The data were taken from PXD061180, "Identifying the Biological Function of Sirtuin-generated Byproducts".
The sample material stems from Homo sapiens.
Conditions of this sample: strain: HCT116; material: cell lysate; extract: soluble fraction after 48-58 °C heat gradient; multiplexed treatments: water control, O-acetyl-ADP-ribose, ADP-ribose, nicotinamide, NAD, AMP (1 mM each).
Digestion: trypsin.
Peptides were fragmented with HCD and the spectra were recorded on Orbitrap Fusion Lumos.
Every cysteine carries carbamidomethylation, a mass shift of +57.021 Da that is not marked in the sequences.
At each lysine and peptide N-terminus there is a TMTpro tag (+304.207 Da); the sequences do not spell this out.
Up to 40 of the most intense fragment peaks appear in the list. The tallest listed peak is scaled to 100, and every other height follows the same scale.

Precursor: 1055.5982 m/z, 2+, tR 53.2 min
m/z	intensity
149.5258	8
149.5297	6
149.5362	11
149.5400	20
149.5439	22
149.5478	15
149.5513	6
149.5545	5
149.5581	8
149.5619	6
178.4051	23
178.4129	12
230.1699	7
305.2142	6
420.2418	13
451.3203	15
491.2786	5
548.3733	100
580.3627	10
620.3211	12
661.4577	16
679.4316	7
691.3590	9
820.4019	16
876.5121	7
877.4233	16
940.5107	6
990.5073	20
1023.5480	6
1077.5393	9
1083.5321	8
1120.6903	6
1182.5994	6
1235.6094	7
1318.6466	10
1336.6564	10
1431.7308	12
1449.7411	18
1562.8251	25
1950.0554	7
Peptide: DAEAEGLSGTTLLPK (99%)
Modified residues: only the fixed ones
Matched intensity: 61%
Bonds covered: 13 of 14
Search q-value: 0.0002
Neutral mass: 2109.182 Da
Ion assignments: 305.2142 tag ion; 420.2418 b1; 451.3203 y1; 491.2786 b2; 548.3733 y2; 620.3211 b3; 661.4577 y3; 691.3590 b4; 820.4019 b5; 877.4233 b6; 990.5073 b7; 1077.5393 b8; 1120.6903 y8; 1235.6094 b10; 1318.6466 b11-H2O; 1336.6564 b11; 1431.7308 b12-H2O; 1449.7411 b12; 1562.8251 b13